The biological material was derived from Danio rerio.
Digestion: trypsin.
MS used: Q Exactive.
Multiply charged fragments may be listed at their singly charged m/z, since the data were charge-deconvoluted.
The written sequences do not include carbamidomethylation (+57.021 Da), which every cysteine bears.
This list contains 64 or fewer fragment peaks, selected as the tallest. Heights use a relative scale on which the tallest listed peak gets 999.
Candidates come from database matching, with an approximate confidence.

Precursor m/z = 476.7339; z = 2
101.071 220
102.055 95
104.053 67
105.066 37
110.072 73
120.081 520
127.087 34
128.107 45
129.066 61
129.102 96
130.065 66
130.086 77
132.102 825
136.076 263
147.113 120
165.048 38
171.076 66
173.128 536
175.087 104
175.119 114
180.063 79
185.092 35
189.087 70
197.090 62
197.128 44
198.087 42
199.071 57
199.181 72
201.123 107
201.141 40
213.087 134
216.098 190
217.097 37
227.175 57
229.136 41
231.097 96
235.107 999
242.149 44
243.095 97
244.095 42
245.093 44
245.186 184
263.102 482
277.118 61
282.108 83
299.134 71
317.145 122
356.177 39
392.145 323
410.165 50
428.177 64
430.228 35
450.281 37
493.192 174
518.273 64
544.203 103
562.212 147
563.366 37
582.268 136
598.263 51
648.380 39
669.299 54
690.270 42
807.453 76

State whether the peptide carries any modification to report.
No modification to report.

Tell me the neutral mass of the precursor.
951.453 Da [(m/z − 1.00728) × 2].

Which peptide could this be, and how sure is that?
DFETSQLL
Reliability: confident

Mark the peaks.
y1 at 132.102 | y2 at 245.186 | b2 at 263.102 | b3 at 392.145 | b4 at 493.192 | y2-H2O at 227.175 | b2-H2O at 245.093 | b5-H2O at 562.212 | b6-H2O at 690.270 | a2 at 235.107 | TS-H2O internal at 171.076 | TS internal at 189.087 | SQ-H2O internal at 198.087 | ET-H2O internal at 213.087 | SQ internal at 216.098 | ET internal at 231.097 | QL internal at 242.149 | FE internal at 277.118 | TSQ-H2O internal at 299.134 | TSQ internal at 317.145 | TSQL internal at 430.228 | imm Q at 101.071 | imm E at 102.055 | imm F at 120.081

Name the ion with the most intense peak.
m/z 235.107 is due to a2, that is, the first 2 residues (DF), charge 1+, minus CO.

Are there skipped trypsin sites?
No missed cleavages.

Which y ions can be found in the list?
y1 and y2.

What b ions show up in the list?
b2, b3 and b4.